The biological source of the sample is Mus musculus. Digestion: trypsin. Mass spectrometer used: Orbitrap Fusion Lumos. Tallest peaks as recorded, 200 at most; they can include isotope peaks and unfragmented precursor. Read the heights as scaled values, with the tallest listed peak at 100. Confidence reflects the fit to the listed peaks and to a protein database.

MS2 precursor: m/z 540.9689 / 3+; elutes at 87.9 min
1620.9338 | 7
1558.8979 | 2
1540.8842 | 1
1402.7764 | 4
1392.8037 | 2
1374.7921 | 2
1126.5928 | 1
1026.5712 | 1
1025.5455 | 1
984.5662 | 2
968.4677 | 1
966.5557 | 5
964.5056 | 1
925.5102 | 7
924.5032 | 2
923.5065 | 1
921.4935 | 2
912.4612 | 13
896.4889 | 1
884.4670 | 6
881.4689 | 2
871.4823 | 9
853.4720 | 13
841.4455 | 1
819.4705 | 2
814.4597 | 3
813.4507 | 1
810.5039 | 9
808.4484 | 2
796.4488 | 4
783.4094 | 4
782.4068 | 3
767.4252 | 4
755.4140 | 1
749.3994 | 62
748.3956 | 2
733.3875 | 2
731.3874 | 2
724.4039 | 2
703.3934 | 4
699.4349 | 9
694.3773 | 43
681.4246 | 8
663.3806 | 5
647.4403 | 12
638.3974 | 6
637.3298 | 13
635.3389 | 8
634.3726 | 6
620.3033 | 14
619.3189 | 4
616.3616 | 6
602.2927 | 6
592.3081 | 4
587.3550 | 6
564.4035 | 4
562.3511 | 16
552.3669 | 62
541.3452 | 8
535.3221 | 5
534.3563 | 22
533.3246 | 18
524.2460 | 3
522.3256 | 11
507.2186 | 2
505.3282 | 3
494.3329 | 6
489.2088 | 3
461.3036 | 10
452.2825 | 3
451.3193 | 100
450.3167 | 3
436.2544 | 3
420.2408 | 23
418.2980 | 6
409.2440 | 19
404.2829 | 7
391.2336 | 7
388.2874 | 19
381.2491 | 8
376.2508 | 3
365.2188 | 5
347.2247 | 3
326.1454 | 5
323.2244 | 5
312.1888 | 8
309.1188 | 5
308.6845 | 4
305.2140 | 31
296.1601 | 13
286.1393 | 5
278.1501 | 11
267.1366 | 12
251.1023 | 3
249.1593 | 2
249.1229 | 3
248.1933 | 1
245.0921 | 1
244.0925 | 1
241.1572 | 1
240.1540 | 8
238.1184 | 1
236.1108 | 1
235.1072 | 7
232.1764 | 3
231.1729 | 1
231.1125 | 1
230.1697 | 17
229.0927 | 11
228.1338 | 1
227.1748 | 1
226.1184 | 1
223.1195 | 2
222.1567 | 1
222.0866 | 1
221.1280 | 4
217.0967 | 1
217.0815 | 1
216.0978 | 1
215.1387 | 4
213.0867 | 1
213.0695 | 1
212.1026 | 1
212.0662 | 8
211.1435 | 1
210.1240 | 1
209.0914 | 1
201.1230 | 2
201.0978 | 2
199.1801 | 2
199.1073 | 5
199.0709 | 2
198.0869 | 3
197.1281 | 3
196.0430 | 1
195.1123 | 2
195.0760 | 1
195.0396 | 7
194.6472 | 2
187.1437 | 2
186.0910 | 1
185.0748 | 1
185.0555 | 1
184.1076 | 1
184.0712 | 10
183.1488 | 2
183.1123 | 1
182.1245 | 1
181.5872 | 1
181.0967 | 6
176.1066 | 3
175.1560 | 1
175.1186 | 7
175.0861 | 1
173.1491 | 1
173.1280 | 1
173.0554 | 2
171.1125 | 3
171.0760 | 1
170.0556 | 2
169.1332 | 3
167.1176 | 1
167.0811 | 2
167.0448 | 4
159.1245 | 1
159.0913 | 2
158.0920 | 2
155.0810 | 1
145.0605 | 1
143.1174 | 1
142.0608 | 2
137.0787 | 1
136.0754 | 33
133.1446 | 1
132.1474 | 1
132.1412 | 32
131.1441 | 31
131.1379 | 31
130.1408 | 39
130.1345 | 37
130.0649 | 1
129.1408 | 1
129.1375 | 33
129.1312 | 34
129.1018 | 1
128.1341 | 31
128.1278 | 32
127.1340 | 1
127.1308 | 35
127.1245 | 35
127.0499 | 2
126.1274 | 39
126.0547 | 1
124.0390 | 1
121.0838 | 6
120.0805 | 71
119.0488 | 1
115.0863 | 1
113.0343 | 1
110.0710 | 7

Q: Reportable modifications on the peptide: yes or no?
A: Yes, the peptide has a TMTpro tag on K12.

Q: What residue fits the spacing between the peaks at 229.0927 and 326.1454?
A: The separation is 97.0527, consistent with proline (P) at residue mass 97.0528.

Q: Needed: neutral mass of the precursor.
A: Multiplying (m/z − 1.00728) by 3 gives a neutral mass of 1619.885 Da.

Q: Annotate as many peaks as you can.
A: 451.3193 is y1, 552.3669 is y2, 699.4349 is y3, 814.4597 is y4, 871.4823 is y5, 984.5662 is y6, 1392.8037 is y10, 229.0927 is b2, 326.1454 is b3, 524.2460 is b5, 637.3298 is b6, 534.3563 is y2-H2O, 681.4246 is y3-H2O, 796.4488 is y4-H2O, 853.4720 is y5-H2O, 966.5557 is y6-H2O, 1374.7921 is y10-H2O, 212.0662 is b2-NH3, 309.1188 is b3-NH3, 507.2186 is b5-NH3, 619.3189 is b6-H2O, 620.3033 is b6-NH3, 733.3875 is b7-NH3, 201.0978 is a2, 278.1501 is PPT-H2O internal, 286.1393 is IGD internal, 296.1601 is PPT internal, 312.1888 is PTL internal, 409.2440 is PPTL internal, 522.3256 is PPTLI internal, 120.0805 is F immonium, 305.2140 is cleaved tag, 126.1274 is reporter, 127.1245 is reporter, 127.1308 is reporter, 127.1340 is reporter, 128.1278 is reporter, 128.1341 is reporter, 129.1312 is reporter, 129.1375 is reporter, 129.1408 is reporter, 130.1345 is reporter, 130.1408 is reporter, 131.1379 is reporter, 131.1441 is reporter, 132.1412 is reporter, 132.1474 is reporter, 133.1446 is reporter, 121.0838 is F immonium 13C, 213.0695 is b2-NH3 13C

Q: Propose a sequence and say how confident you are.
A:
- NNPPTLIGDFTK[TMTpro] 99%

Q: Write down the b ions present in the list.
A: b2, b3, b5 and b6.